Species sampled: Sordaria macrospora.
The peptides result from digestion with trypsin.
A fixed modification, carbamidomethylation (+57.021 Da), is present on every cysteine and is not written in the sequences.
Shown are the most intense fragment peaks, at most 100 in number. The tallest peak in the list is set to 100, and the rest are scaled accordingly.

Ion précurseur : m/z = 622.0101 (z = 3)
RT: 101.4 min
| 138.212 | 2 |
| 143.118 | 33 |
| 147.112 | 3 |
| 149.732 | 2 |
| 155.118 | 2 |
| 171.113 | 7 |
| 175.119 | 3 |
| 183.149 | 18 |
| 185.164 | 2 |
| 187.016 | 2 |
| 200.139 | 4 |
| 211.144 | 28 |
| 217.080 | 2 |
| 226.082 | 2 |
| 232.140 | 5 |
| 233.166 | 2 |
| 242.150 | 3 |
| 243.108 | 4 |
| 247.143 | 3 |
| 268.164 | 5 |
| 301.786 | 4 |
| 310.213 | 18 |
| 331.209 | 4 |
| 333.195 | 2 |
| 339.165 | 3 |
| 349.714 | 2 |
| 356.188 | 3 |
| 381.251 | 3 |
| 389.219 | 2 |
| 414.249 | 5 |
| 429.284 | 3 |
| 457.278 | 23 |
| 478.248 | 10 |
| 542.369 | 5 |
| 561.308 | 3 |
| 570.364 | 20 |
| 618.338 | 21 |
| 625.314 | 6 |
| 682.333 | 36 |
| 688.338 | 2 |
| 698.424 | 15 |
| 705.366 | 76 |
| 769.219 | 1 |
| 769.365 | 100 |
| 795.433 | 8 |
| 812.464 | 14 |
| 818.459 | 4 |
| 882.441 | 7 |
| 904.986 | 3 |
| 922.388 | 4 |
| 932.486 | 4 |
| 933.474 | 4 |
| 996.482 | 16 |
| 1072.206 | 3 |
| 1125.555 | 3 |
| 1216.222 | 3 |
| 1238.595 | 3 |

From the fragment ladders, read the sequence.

Since the precursor at m/z 622.0101 has charge 3+, its neutral mass is 1863.008 Da.

y ladder, starting at 19.018 for water plus a proton, read from the C-terminus:
y1 175.119: +156.101 = R
y2 232.140: +57.021 = G
y3 331.209: +99.069 = V
y4 478.248: +147.039 = M(+15.99)
y5 625.314: +147.066 = F
y6 682.333: +57.019 = G
y7 769.365: +87.032 = S
y8 882.441: +113.076 = L/I
y9 996.482: +114.041 = N
From the last y ion to the intact peptide (MH+): 867.53 = an unread stretch

b ladder, starting at 1.007 for a proton, read from the N-terminus:
b2 171.113: +170.106 = a gap that may be A + V, or G + L/I (this step gives no order)
b3 268.164: +97.051 = P
b4 381.251: +113.087 = L/I

Across the two ladders, b 381.251 to the complement of y 996.482: 487.29 = an unread stretch

That gives {170.106}PL{487.29}NLSGFM(ox)VGR; these steps do not settle the rest. L is written for L/I.

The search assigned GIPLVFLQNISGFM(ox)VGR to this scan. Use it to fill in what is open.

GI weighs 170.106, for the gap of 170.106.
VFLQ weighs 487.279, for the gap of 487.29.
Calculated mass 1863.008 Da; observed 1863.008 Da.

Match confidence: 0.99
Peak assignments: 143.118 = a2 | 171.113 = b2 | 175.119 = y1 | 183.149 = IP-CO internal | 211.144 = IP internal | 232.140 = y2 | 242.150 = LQ internal | 243.108 = QN internal | 247.143 = VF internal | 268.164 = b3 | 310.213 = PLV internal | 331.209 = y3 | 381.251 = b4 | 389.219 = FLQ internal | 457.278 = PLVF internal | 478.248 = y4 | 570.364 = PLVFL internal | 618.338 = y6-CH4SO | 625.314 = y5 | 682.333 = y6 | 698.424 = PLVFLQ internal | 705.366 = y7-CH4SO | 769.365 = y7 | 882.441 = y8 | 996.482 = y9